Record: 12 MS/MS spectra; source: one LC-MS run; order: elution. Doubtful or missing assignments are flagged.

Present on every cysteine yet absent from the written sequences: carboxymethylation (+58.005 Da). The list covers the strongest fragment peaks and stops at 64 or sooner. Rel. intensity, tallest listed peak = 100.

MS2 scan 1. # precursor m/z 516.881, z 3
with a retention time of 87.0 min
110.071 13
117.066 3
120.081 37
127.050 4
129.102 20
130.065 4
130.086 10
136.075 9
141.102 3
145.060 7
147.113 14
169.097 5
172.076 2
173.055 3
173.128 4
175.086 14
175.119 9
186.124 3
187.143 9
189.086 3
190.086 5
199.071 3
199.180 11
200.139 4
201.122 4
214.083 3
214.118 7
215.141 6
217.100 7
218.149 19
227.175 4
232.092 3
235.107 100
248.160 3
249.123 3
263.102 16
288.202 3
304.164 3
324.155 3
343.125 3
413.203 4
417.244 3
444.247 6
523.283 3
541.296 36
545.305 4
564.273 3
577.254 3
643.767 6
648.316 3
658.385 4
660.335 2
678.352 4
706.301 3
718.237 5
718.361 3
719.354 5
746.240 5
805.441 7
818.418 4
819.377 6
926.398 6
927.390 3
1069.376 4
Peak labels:
y1 +K	147.113
y2 +A	218.149
y4 +PE	444.247
y5 +P	541.296
y6 +H	678.352
y8 +SC	926.398
y12++	643.767
b2 +DF	263.102
y1-H2O	129.102
y1-NH3	130.086
y2-H2O	200.139
y2-NH3	201.122
y5-H2O	523.283
a2	235.107
SG-CO internal	117.066
SG-H2O internal	127.050
SG internal	145.060
SGS-H2O internal	214.083
SGS internal	232.092
PPE internal	324.155
imm H	110.071
imm F	120.081
Sequence: DFSGSESCHPPEAK
Assignment confidence: 99%
Not ruled out: none in contention
PTMs: only the fixed ones; Order taken from the database: D1-F2, S3-E6, S7-C8, P11-E12

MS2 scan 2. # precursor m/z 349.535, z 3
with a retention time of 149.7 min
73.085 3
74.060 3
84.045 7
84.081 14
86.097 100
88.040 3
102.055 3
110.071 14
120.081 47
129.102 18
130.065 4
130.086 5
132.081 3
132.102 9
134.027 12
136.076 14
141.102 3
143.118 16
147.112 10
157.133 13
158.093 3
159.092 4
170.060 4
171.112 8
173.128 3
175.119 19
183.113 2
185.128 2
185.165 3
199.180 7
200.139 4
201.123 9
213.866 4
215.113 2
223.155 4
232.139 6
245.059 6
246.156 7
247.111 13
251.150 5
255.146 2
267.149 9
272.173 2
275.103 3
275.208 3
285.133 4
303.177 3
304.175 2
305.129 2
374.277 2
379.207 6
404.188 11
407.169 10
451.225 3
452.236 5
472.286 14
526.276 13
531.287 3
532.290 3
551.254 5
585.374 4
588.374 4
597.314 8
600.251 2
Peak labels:
y1 +K	147.112
y1++	74.060
y2 +K	275.208
y3 +V	374.277
y5 +VD	588.374
b2 +AL	185.128
y1-H2O	129.102
y1-NH3	130.086
a2	157.133
imm K-NH3	84.081
imm L/I	86.097
imm D	88.040
Sequence: ALCLVDVKK
Assignment confidence: 98%
Not ruled out: none in contention
PTMs: only the fixed ones; Order taken from the database: A1-L2, C3-L4, V5-D6

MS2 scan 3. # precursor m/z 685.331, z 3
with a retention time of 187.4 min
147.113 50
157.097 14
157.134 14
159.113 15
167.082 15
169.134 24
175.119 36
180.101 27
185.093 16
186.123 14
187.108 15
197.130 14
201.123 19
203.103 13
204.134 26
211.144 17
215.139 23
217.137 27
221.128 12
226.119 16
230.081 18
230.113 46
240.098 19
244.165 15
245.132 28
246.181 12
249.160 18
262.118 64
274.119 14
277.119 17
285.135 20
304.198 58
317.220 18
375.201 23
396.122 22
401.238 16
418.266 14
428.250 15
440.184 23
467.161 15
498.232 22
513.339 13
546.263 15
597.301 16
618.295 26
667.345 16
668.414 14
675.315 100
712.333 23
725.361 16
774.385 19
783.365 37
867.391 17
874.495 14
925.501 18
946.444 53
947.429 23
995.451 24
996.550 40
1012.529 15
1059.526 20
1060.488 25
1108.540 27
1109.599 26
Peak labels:
y1 +K	147.113
y2 +G	204.134
y3 +I	317.220
y3++	159.113
y6 +CYA	712.333
y7 +A	783.365
y8 +Y	946.444
y9 +L	1059.526
b8	867.391
b9 +Q	995.451
b9++	498.232
b10 +L	1108.540
y2-H2O	186.123
y2-NH3	187.108
b2-H2O	226.119
b10-NH3++	546.263
YAC internal	396.122
ACYA internal	467.161
Sequence: KDHADVSNQLYACYAIGK
Assignment confidence: 90%
Not ruled out: none in contention
PTMs: only the fixed ones; Order taken from the database: K1-N8, C13-A15

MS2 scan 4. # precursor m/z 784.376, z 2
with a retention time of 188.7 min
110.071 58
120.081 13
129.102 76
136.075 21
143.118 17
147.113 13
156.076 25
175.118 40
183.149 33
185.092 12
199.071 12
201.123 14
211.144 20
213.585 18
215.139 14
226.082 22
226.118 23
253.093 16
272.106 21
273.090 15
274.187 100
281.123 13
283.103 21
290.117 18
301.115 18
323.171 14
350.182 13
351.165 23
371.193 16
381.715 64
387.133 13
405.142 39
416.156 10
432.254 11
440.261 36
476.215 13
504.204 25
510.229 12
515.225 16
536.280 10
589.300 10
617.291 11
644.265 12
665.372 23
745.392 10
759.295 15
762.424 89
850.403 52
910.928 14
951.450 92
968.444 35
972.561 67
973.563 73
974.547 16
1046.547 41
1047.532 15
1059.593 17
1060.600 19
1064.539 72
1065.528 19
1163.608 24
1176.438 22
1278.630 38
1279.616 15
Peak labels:
y1 +R	175.118
y2 +V	274.187
y4 +FD	536.280
y7 +GQE	850.403
y8 +T	951.450
y9 +L	1064.539
y10 +V	1163.608
y11 +D	1278.630
b2 +CK	290.117
b3 +D	405.142
b5 +VL	617.291
b2-H2O	272.106
b2-NH3	273.090
b3-H2O	387.133
b6-NH3++	351.165
a5	589.300
imm F	120.081
Sequence: CKDVLTGQEFDVR
Assignment confidence: 99%
Not ruled out: none in contention
PTMs: only the fixed ones; Order taken from the database: C1-K2, G7-E9, F10-D11
Further peaks fit a co-eluting peptide: HDYVEDSSEGGLSPLPPQPPAR, 3+, precursor 783.38. Ions: b2 253.093, b3 416.156, y4 440.261, b4 515.225, b5 644.265, y6 665.372, b6 759.295, y7 762.424, y9 972.561, y10 1059.593, b11 1176.438

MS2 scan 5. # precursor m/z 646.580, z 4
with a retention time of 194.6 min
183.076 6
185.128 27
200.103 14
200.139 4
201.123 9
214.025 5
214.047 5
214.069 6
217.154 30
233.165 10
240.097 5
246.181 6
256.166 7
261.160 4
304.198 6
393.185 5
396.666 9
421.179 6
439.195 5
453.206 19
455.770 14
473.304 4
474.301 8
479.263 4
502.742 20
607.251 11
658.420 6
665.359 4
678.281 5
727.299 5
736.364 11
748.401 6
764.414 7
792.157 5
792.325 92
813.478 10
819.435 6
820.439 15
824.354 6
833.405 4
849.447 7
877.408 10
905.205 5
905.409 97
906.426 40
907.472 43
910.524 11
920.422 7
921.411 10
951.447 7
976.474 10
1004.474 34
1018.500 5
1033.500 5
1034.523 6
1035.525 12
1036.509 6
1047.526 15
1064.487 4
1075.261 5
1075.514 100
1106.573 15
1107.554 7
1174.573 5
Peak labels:
y2 +VK	246.181
y4 +NI	473.304
y7 +PKD	813.478
y8 +P	910.524
y8++	455.770
b4	439.195
y16-NH3++	907.472
b4-H2O	421.179
b5-H2O	607.251
b7-NH3	833.405
b15-NH3++	877.408
Sequence: ETAHWKPPPWNDVDPPKDNIVK
Assignment confidence: 60%
Not ruled out: none in contention
Further peaks fit a co-eluting peptide: LAAQSCALSLVR, 2+, precursor 645.35. Ions: b2 185.128, b3 256.166, y4 474.301, y6 658.420, y7 819.435, y9 1034.523

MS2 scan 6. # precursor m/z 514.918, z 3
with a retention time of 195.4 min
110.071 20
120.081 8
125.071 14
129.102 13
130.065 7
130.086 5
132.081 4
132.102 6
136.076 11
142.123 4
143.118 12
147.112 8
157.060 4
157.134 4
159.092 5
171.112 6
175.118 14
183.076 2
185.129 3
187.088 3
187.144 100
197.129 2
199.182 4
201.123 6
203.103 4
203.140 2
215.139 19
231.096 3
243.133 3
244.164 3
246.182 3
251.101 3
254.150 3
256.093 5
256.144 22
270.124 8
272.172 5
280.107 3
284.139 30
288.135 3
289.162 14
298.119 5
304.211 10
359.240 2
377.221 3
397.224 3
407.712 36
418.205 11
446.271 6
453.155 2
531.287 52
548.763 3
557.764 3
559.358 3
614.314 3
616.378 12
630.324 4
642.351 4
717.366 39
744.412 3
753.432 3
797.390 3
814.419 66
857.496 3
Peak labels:
y1 +R	175.118
y4 +GTI	446.271
y5 +I	559.358
y6 +G	616.378
y7 +H	753.432
y7++	377.221
y10++ +ECA	557.764
y11++ +I	614.314
y10-H2O++	548.763
b2-H2O	298.119
a2	288.135
imm H	110.071
imm W	159.092
Sequence: EWIECAHGIGTIR
Assignment confidence: 90%
Not ruled out: none in contention
PTMs: only the fixed ones; Protein match: NADH dehydrogenase [ubiquinone] iron-sulfur protein 5 (NDUFS5, F7B8U9); Order taken from the database: E1-W2, E4-A6, G10-I12
Further peaks fit a co-eluting peptide: TIPWLENR, 2+, precursor 514.78. Ions: b2 215.139, y2 289.162, y3 418.205, y4 531.287, y5 717.366, y6 814.419

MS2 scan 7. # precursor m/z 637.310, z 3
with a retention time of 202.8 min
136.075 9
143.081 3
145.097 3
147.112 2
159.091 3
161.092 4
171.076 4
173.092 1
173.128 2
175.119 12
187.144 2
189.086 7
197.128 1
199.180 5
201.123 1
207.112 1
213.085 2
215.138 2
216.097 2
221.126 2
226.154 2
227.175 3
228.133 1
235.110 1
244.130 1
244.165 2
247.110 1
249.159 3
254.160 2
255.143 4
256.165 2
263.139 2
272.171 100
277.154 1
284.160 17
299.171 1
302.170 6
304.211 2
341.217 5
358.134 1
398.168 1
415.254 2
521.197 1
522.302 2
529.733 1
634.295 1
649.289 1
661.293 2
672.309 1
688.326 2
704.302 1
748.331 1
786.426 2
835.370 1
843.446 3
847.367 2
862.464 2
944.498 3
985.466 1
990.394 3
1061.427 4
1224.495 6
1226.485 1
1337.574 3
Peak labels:
y1 +R	175.119
y2 +P	272.171
y5 +CLD	661.293
y6 +W	847.367
y12++	748.331
b2 +ST	189.086
b3 +I	302.170
b4 +L	415.254
y2-H2O	254.160
y2-NH3	255.143
b2-H2O	171.076
b3-H2O	284.160
a2	161.092
TI-CO internal	187.144
TI-H2O internal	197.128
IL-CO internal	199.180
DP internal	213.085
TI internal	215.138
IL internal	227.175
DK internal	244.130
LY-CO internal	249.159
LY internal	277.154
AGND internal	358.134
imm Y	136.075
imm W	159.091
Sequence: STILYAGNDKWCLDPR
Assignment confidence: 90%
Not ruled out: none in contention
PTMs: only the fixed ones; Order taken from the database: S1-T2, Y5-K10, C12-D14

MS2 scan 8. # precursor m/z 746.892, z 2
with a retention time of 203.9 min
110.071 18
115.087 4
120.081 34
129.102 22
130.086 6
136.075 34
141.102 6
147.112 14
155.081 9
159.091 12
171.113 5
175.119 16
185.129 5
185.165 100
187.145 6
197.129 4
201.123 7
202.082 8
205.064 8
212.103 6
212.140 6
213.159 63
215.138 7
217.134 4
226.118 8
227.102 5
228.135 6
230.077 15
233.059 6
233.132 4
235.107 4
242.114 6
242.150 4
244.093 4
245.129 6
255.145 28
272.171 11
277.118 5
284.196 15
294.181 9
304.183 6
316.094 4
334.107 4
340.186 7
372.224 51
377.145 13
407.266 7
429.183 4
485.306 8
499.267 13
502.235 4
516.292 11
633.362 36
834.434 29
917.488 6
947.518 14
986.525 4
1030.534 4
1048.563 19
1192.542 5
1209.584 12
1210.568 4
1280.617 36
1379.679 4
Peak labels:
y1 +K	147.112
y2 +F	294.181
y3 +L	407.266
y5 +PE	633.362
y7 +SN	834.434
y8 +L	947.518
y9 +T	1048.563
y10 +C	1209.584
y11 +A	1280.617
y12 +V	1379.679
b2 +IV	213.159
b3 +A	284.196
y1-H2O	129.102
y1-NH3	130.086
y10-NH3	1192.542
a2	185.165
VA internal	171.113
TL-CO internal	187.145
TL-H2O internal	197.129
LS internal	201.123
SN internal	202.082
AC-CO internal	205.064
NP internal	212.103
TL internal	215.138
PE internal	227.102
AC internal	233.059
ACT-H2O internal	316.094
ACT internal	334.107
PEL internal	340.186
imm F	120.081
Sequence: IVACTLSNPELFK
Assignment confidence: 99%
Not ruled out: none in contention
PTMs: only the fixed ones; Protein match: Aspartate aminotransferase (GOT1, F7HWA1); Order taken from the database: S7-N8, P9-E10

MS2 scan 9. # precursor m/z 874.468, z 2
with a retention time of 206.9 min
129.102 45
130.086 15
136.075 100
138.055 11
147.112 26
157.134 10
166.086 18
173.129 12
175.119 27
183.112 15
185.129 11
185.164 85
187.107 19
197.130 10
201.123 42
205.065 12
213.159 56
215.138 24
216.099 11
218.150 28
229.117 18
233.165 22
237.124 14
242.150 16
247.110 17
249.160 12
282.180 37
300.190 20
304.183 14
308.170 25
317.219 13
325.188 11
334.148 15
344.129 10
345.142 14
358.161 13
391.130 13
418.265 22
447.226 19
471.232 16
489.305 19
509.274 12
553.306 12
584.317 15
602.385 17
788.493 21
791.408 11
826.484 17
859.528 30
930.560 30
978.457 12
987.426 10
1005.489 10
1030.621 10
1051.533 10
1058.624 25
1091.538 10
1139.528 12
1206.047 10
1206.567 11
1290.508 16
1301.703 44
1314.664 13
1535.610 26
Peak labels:
y1 +K	147.112
y2 +A	218.150
y3 +V	317.219
y4 +T	418.265
y5 +A	489.305
y6 +L	602.385
y8 +SV	788.493
y9 +A	859.528
y10 +A	930.560
y11 +Q	1058.624
y14 +GGE	1301.703
b2 +IS	201.123
b3 +V	300.190
b4 +M(+15.99)	447.226
y1-H2O	129.102
y1-NH3	130.086
b2-H2O	183.112
b3-H2O	282.180
a2	173.129
M(+15.99)GGE internal	391.130
Sequence: ISVM(+15.99)GGEQAASVLATVAK
Assignment confidence: 99%
Not ruled out: none in contention
PTMs: oxidation on M4; Protein match: Methylcrotonoyl-CoA carboxylase beta chain, mitochondrial (MCCC2, U3E8F4); Order taken from the database: I1-S2, G5-E7, S11-V12

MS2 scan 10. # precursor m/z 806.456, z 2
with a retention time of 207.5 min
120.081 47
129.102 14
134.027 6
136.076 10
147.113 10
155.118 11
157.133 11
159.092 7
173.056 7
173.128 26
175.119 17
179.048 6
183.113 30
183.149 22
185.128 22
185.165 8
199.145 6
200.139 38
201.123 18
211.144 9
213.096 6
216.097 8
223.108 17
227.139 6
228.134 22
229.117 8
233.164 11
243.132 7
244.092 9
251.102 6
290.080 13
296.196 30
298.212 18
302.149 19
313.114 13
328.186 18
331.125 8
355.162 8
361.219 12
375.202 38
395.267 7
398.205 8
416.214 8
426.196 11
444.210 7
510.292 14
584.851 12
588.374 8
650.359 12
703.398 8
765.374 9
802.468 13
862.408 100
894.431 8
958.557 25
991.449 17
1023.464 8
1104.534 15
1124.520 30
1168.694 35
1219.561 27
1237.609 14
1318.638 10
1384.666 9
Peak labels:
y1 +K	147.113
y5	588.374
y6 +D	703.398
y7 +V	802.468
y9 +GV	958.557
y11 +PI	1168.694
y11++	584.851
b2 +SL	201.123
b5 +DGA	444.210
y1-H2O	129.102
b2-H2O	183.113
b4-H2O	355.162
b5-H2O	426.196
a2	173.128
a5	416.214
DGA internal	244.092
DQS-H2O internal	313.114
DQS internal	331.125
Sequence: SLDGAPIGVVDQSLIK
Assignment confidence: 90%
Not ruled out: none in contention
PTMs: none; Protein match: Erythrocyte membrane protein band 4.1 like 2 (EPB41L2, A0A2R8MX26); Order taken from the database: S1-L2, D3-A5, P6-I7, G8-V9, Q12-I15

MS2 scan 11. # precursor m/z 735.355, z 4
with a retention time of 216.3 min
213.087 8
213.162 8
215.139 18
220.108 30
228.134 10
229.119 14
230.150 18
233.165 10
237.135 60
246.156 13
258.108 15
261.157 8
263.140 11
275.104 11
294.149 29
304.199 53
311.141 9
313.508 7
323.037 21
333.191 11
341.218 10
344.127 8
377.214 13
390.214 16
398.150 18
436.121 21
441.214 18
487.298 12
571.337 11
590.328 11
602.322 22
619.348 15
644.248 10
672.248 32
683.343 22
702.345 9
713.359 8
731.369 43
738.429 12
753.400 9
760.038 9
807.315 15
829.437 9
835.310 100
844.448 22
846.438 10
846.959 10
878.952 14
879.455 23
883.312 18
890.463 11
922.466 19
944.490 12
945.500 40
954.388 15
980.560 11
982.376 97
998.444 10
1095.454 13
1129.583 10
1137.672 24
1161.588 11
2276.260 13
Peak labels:
y2 +M(+15.99)K	294.149
y3 +F	441.214
y5 +LE	683.343
y15++	878.952
y16++ +S	922.466
b2 +VH	237.135
b3 +C	398.150
b5 +CL	672.248
b6 +Y	835.310
b7 +F	982.376
b8 +I	1095.454
y2-CH4SO	230.150
y5-CH4SO	619.348
y15-CH4SO++	846.959
a5	644.248
a6	807.315
a7	954.388
CCL internal	436.121
y15++ isotope	879.455
Sequence: VHCCLYFISPTGHSLRPLDLEFM(+15.99)K
Assignment confidence: 90%
Not ruled out: none in contention
PTMs: oxidation on M23; Order taken from the database: V1-H2, C4-L5, P10-D19, L20-E21, M23-K24

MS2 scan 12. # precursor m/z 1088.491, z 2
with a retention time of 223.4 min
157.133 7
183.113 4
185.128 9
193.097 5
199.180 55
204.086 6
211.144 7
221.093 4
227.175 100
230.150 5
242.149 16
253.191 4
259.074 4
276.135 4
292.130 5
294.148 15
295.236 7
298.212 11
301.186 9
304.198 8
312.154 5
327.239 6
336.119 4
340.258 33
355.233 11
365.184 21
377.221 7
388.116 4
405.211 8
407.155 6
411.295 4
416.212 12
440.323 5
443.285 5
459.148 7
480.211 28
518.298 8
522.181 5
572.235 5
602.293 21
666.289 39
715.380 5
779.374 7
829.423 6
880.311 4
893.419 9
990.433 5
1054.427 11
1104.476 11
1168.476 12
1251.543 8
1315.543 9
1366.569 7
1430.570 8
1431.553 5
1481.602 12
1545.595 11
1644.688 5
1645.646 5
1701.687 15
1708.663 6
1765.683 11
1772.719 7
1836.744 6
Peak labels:
y2 +M(+15.99)K	294.148
y3 +A	365.184
y4 +D	480.211
y5 +W	666.289
y6 +I	779.374
y7 +N	893.419
y8 +C	1054.427
y9 +N	1168.476
y10 +F	1315.543
y11 +D	1430.570
y12 +D	1545.595
y13 +Y	1708.663
y14 +G	1765.683
b2 +LL	227.175
b3 +L	340.258
b4 +A	411.295
y2-CH4SO	230.150
y2-H2O	276.135
y3-CH4SO	301.186
y4-CH4SO	416.212
y5-CH4SO	602.293
y6-CH4SO	715.380
y7-CH4SO	829.423
y8-CH4SO	990.433
y9-CH4SO	1104.476
y10-CH4SO	1251.543
y11-CH4SO	1366.569
y12-CH4SO	1481.602
y14-CH4SO	1701.687
y15-CH4SO	1772.719
a2	199.180
LA-CO internal	157.133
LA internal	185.128
GY-CO internal	193.097
GY internal	221.093
LAG internal	242.149
AGY internal	292.130
LLA internal	298.212
GYD internal	336.119
LLAG internal	355.233
LAGY internal	405.211
AGYD internal	407.155
Sequence: LLLAGYDDFNCNIWDAM(+15.99)K
Assignment confidence: 99%
Not ruled out: none in contention
PTMs: oxidation on M17; Order taken from the database: M17-K18

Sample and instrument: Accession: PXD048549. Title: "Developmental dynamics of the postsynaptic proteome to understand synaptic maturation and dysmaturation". Organisms in this study: Callithrix jacchus and Mus musculus. Sample conditions: health: normal; time: adult; extract: postsynaptic density fraction. Protease: trypsin. The peptide ions were fragmented by HCD; the mass spectrometer was Q Exactive HF-X.